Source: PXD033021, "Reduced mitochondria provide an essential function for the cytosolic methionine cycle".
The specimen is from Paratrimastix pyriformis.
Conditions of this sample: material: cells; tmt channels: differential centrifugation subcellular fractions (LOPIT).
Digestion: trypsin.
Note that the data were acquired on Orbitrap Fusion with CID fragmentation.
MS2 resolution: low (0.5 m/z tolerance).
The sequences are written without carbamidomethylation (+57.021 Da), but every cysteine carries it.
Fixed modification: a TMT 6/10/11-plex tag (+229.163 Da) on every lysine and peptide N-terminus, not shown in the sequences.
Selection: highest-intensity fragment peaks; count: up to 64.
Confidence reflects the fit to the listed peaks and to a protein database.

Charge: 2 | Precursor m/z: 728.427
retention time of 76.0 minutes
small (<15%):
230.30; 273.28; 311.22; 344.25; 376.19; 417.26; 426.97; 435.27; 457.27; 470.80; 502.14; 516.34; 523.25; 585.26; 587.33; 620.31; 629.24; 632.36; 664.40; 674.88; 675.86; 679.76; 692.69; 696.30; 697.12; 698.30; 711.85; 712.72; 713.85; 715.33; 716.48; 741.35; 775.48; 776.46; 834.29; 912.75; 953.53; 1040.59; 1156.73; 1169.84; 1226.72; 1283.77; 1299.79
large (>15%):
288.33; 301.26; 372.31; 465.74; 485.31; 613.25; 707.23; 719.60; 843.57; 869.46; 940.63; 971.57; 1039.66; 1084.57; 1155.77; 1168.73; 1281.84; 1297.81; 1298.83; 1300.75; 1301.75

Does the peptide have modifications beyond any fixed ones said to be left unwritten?
The answer is no.

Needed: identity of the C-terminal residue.
The residue is arginine (R).

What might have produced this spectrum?
AALQQQAVELR
Match confidence: 0.99

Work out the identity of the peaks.
a1 = 273.28 | y2 = 288.33 | b1 = 301.26 | a2 = 344.25 | b2 = 372.31 | y3 = 417.26 | b3 = 485.31 | y4 = 516.34 | y5 = 587.33 | y6 = 715.33 | y6 isotope = 716.48 | prec-H2O++ = 719.60 | y7 = 843.57 | b6 = 869.46 | b7 = 940.63 | y8-H2O = 953.53 | y8 = 971.57 | b8 = 1039.66 | b8 isotope = 1040.59 | y9 = 1084.57 | y10 = 1155.77 | y10 isotope = 1156.73 | b9 = 1168.73 | b9 isotope = 1169.84 | b10 = 1281.84

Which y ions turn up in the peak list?
y2, y3, y4, y5, y6, y7, y8, y9 and y10.

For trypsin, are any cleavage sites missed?
The peptide contains none.

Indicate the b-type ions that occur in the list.
b1, b2, b3, b6, b7, b8, b9 and b10.

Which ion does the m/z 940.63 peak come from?
The signal at m/z 940.63 corresponds to b7, namely the first 7 residues (AALQQQA), charge 1+.